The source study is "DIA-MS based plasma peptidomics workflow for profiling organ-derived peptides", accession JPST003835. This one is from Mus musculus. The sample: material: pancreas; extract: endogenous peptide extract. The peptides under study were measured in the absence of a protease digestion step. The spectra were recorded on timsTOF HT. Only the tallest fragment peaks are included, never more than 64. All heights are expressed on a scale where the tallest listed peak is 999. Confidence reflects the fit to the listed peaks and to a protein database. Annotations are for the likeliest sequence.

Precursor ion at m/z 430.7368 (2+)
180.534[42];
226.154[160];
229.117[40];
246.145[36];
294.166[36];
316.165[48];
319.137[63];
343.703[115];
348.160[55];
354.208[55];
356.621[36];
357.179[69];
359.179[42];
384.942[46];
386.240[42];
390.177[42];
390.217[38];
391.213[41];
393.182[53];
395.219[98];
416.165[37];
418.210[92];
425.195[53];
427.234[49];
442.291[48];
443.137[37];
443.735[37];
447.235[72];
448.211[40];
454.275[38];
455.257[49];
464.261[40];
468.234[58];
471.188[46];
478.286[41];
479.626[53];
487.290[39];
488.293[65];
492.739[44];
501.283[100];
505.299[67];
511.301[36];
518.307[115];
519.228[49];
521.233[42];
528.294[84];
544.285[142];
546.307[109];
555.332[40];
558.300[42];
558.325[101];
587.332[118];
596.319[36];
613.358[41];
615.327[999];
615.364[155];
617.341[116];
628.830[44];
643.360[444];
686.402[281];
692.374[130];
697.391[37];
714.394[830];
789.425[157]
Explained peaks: y2+ (246.145) | y7+ (692.374) | y8+ (789.425) | y8++ (395.219) | b5+ (501.283) | b6+ (558.300) | b7+ (615.327) | b8+ (714.394) | y2-NH3+ (229.117) | a7+ (587.332) | a8+ (686.402) | KGFG internal (390.217) | PKGFGG internal (544.285)
Possible peptides:
1. APKGFGGVQ (almost certain, 99%)
Modified residues: none | Elemental formula: C39H61N11O11 | Monoisotopic mass: 859.4552 Da | Precursor mass error: +4.5 ppm | Cleavages seen: 6 of 8 | Observed mass: 859.459 Da | Stretches of unproven order: K3-F5